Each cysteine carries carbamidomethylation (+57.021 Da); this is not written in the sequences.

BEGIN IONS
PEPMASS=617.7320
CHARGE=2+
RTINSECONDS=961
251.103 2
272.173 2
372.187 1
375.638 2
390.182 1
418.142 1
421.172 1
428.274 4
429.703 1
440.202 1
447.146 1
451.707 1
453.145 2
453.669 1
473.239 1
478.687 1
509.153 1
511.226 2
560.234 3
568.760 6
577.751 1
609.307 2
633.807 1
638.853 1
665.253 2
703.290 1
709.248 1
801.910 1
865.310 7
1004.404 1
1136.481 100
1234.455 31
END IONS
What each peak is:
428.274 y3+ +PRR
421.172 y6++ +DMS(ph)
478.687 y7++ +D
509.153 b4+
372.187 y6-H3PO4++
429.703 y7-H3PO4++
511.226 y8-H3PO4++
251.103 a2+
1234.455 precursor+
Candidate peptides:
1. DYDDMS(ph)PRR: good
Modified residues: phosphorylation on S6
Calculated mass: 1233.4486 Da
Mass error: +0.7 ppm
Share of listed intensity explained: 24%
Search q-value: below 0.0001
Protein match: Heterogeneous nuclear ribonucleoprotein K (HNRNPK, P61978)
Protein positions: 279-287
Taxon: Homo sapiens
Observed mass: 1233.449 Da

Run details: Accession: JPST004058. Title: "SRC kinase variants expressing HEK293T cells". The analysed material came from Homo sapiens. Sample conditions: strain: HEK293T; material: cell lysate; extract: TiO2 phosphopeptide enrichment. The digest was prepared with trypsin.